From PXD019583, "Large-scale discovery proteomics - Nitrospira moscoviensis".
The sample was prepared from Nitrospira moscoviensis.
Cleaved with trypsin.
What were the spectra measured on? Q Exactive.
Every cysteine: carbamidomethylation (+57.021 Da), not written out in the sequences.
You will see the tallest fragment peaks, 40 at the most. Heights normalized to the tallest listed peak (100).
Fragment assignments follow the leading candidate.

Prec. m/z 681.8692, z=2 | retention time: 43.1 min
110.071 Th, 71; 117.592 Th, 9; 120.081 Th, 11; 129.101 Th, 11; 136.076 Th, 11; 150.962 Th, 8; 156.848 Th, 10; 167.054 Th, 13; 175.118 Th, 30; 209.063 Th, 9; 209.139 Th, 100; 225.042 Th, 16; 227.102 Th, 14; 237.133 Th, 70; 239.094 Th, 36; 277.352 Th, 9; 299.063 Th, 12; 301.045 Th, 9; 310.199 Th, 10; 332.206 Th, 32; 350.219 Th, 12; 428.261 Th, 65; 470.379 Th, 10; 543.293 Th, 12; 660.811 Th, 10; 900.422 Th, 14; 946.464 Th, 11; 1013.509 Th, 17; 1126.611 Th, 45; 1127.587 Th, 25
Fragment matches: 175.118: y1 +R | 428.261: y4 +GPV | 543.293: y5 +D | 1013.509: y9 | 1126.611: y10 +L | 237.133: b2 +HV | 350.219: b3 +L | 332.206: b3-H2O | 209.139: a2 | 110.071: immonium H
Putative IDs:
  HVLIIEDDGPVR [fairly confident]
Modified residues: none
Protein match: Response regulatory domain-containing protein (NITMOv2_3912, A0A0K2GH57)
Species: Nitrospira moscoviensis
Observed mass: 1361.724 Da